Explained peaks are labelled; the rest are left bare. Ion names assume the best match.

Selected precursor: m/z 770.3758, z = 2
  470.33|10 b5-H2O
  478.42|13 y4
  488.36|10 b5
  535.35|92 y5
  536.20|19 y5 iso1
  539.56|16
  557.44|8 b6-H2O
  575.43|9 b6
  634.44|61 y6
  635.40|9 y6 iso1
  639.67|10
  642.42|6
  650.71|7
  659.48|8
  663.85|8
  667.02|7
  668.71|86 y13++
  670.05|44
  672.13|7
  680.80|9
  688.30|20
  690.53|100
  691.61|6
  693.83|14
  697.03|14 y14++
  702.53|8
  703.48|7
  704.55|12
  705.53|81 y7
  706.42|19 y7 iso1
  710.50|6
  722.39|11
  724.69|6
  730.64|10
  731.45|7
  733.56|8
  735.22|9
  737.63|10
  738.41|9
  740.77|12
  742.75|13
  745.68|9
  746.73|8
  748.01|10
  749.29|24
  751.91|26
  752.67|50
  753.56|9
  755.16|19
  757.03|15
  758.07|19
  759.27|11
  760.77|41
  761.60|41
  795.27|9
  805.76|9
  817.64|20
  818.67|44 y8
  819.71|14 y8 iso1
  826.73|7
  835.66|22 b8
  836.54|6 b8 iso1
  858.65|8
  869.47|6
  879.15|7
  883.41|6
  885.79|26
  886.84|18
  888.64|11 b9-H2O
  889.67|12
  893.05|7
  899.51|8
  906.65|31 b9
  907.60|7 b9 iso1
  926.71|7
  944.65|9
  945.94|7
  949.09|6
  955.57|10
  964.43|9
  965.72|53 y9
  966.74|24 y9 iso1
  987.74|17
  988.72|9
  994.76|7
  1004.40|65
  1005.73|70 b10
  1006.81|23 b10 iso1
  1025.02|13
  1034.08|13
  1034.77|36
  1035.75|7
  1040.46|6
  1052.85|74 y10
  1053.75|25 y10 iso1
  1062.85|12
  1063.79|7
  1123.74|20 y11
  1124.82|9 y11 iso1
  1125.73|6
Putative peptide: FGPDASFLAVGSTDR [0.99]
Formula: C68H102N18O23
Calculated mass: 1538.7365 Da
Bond coverage: 10 of 14
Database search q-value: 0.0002
Precursor neutral mass: 1538.737 Da
Order taken from the database: P3-D4, S12-R15

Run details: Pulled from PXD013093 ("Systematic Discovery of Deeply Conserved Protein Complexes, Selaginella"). Organism of origin: Selaginella moellendorffii. Native extract in Tris/NaCl/NP40 buffer; SEC or triple-column ion exchange (PolyWax, PolyWax, PolyCAT) HPLC fractionation; SP3 or ultrafiltration buffer exchange, reduction/alkylation, trypsin digest, C18 desalting; 75 min data-dependent LC-MS/MS on Orbitrap Fusion/Lumos. Experimental condition: run type: fraction series; material: green tissue; extract: native protein extract, size exclusion chromatography; fraction: SEC fraction 03. Enzyme used for proteolysis: trypsin. These spectra were measured on Orbitrap Fusion Lumos. Expect fragment mass errors of up to 0.5 m/z.